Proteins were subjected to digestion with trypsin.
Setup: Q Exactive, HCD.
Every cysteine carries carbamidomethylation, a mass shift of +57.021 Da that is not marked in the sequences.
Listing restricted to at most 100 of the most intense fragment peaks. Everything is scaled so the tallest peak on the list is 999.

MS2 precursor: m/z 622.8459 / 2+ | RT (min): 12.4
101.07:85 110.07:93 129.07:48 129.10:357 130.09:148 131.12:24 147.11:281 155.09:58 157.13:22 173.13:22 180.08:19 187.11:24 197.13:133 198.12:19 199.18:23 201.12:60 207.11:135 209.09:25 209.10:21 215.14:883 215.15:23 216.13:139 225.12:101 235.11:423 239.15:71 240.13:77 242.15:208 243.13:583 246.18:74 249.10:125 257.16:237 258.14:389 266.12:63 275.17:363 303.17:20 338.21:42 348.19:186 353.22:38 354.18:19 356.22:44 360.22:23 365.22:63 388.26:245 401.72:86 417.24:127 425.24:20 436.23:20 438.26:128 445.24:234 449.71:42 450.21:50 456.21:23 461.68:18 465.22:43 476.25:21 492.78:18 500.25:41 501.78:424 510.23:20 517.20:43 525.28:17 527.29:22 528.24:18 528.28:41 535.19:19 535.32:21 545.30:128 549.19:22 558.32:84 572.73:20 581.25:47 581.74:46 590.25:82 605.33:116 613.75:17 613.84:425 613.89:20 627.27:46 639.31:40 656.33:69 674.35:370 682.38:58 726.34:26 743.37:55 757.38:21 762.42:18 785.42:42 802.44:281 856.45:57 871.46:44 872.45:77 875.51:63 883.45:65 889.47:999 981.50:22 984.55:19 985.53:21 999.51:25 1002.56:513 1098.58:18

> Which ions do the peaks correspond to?
147.11 y1; 246.18 y2; 360.22 y3; 417.24 y4; 545.30 y5; 674.35 y6; 802.44 y7; 401.72 y7^2+; 889.47 y8; 445.24 y8^2+; 1002.56 y9; 501.78 y9^2+; 558.32 y10^2+; 243.13 b2; 356.22 b3; 999.51 b9; 1098.58 b10; 129.10 y1-18; 130.09 y1-17; 528.28 y5-17; 656.33 y6-18; 785.42 y7-17; 871.46 y8-18; 872.45 y8-17; 436.23 y8-18^2+; 984.55 y9-18; 985.53 y9-17; 492.78 y9-18^2+; 225.12 b2-18; 338.21 b3-18; 425.24 b4-18; 682.38 b6-18; 981.50 b9-18; 215.14 a2; 613.84 parent-18^2+; 173.13 int. IS-28; 198.12 int. SK-18; 201.12 int. IS; 216.13 int. SK; 240.13 int. KE-18; 258.14 int. KE; 101.07 immonium Q

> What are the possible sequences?
1. EIISKEQGNVK, 99%

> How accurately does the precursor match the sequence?
Calculation gives m/z 622.8459, hence an error of 0.0 ppm.

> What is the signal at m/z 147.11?
For m/z 147.11, the assignment is y1: the last residue (K), charge 1+.

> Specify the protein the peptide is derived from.
Phenylalanine--tRNA ligase beta subunit (FARSB, Q9NSD9), residues 43 to 53.

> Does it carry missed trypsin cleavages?
1 found, after K5.